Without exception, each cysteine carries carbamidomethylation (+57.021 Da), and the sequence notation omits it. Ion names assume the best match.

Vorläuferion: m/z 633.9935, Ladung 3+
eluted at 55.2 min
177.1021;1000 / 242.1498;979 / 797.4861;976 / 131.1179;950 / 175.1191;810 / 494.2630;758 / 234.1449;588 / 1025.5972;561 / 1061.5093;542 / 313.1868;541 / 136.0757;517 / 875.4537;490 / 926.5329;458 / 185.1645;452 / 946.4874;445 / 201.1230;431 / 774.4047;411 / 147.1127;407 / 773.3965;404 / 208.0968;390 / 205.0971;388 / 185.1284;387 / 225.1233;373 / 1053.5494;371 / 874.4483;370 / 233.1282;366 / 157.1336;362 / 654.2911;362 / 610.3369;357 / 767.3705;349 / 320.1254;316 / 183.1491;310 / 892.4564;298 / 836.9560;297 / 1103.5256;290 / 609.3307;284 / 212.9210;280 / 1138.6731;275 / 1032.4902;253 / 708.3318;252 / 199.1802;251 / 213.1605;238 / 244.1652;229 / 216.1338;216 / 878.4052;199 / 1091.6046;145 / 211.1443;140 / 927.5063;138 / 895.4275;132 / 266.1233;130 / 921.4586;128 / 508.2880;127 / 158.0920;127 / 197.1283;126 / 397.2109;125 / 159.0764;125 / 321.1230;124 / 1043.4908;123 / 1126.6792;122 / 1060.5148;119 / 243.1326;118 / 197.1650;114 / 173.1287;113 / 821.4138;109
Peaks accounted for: 136.0757 = Imm-Y | 147.1127 = y1 | 216.1338 = y2-H2O | 225.1233 = b2-NH3 | 234.1449 = y2 | 242.1498 = b2 | 313.1868 = b3 | 397.2109 = y3 | 494.2630 = y4 | 654.2911 = y5 | 767.3705 = y6 | 878.4052 = y7-NH3 | 895.4275 = y7 | 1032.4902 = y8 | 1103.5256 = y9
Proposed peptide: LQALIEEAHQICPYSK (prob. 99%)
Theoretical neutral mass: 1898.9560 Da | Intensity explained: 27% | Backbone bonds with an ion: 11 of 15 | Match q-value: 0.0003 | Neutral mass: 1898.959 Da

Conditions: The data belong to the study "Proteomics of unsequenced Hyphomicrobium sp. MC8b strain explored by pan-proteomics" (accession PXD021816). The sample comes from Hyphomicrobium sp. MC8b. Cell pellets lysed in LDS buffer with bead beating; short SDS-PAGE, single gel band in-gel trypsin digestion; nanoLC C18 90-min gradient on Q Exactive HF, Top20 data-dependent HCD, label-free quantification. The sample: strain: MC8b; material: cells; medium: mineral minimal medium; time: exponential phase; genome: PRJEB40967. The proteins were cleaved with trypsin. Data were collected on Q Exactive HF.